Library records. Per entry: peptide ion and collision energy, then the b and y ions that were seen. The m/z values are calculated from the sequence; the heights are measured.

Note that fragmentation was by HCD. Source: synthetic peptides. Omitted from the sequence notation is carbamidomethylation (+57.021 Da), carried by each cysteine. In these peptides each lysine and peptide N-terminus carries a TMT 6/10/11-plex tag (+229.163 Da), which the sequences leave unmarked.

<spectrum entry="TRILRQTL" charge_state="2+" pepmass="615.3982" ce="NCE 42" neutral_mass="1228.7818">
<mass_to_charge>435.298 549.851 499.327 487.319 132.102 713.487 743.477 233.150 630.393 331.218 517.309 600.403 899.578</mass_to_charge>
<relInt>100 53 47 38 35 32 32 29 29 24 18 12 12</relInt>
<ann>"b5(2+)" "b7(2+)" "b6(2+)" "b2" "y1" "b4" "y6" "y2" "y5" "b1" "y4" "b3" "y7"</ann>
</spectrum>

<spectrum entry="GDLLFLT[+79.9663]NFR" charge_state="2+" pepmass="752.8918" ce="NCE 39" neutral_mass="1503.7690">
<mass_to_charge>628.387 402.219 775.455 175.119 515.303 436.230 287.192 888.539 322.187 1103.565</mass_to_charge>
<relInt>100 89 65 61 51 20 15 13 10 5</relInt>
<ann>"b4" "b2" "b5" "y1" "b3" "y3" "b1" "b6" "y2" "y8"</ann>
</spectrum>

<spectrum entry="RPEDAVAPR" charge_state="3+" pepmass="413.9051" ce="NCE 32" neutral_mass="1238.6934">
<mass_to_charge>364.200 513.314 484.772 175.119 343.209 449.253 442.277 399.719 306.687 272.172 628.341 193.639 854.437 798.431 533.298 897.499 386.271 427.722 727.394 757.384 221.642 968.536 172.108</mass_to_charge>
<relInt>100 57 52 43 42 36 35 30 25 23 16 13 11 7 5 5 4 4 4 4 3 3 2</relInt>
<ann>"b4(2+)" "y5" "b7(2+)" "y1" "y3" "b6(2+)" "y4" "b5(2+)" "b3(2+)" "y2" "y6" "b1(2+)" "y8" "b5" "b8(2+)" "b6" "b1" "y8(2+)" "b4" "y7" "y4(2+)" "b7" "y3(2+)"</ann>
</spectrum>

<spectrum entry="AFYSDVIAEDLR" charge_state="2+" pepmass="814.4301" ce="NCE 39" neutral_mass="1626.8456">
<mass_to_charge>288.203 813.398 301.207 815.462 175.119 912.466 448.276 1340.657 611.339 403.230 1025.551 1327.653 698.371 1017.521 1180.584 603.310 716.394 1096.588 1225.630 532.273 930.489</mass_to_charge>
<relInt>100 37 26 26 23 19 15 8 7 6 6 5 4 4 4 3 3 3 2 1 1</relInt>
<ann>"y2" "b5" "b1" "y7" "y1" "b6" "b2" "b10" "b3" "y3" "b7" "y11" "b4" "y9" "y10" "y5" "y6" "b8" "b9" "y4" "y8"</ann>
</spectrum>

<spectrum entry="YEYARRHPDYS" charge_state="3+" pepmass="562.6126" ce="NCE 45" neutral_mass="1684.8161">
<mass_to_charge>522.276 393.234 685.339 456.742 534.793 756.377 912.478 106.050 269.113 481.193 582.781 651.849 647.302</mass_to_charge>
<relInt>100 64 36 23 21 18 14 13 13 10 7 6 5</relInt>
<ann>"b2" "b1" "b3" "b5(2+)" "b6(2+)" "b4" "b5" "y1" "y2" "y4" "y9(2+)" "b8(2+)" "y10(2+)"</ann>
</spectrum>

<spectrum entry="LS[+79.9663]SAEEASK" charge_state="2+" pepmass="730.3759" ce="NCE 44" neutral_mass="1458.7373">
<mass_to_charge>376.276 343.254 463.308 534.345 663.387 792.430 950.499 863.467</mass_to_charge>
<relInt>100 78 42 37 23 14 8 7</relInt>
<ann>"y1" "b1" "y2" "y3" "y4" "y5" "y7" "y6"</ann>
</spectrum>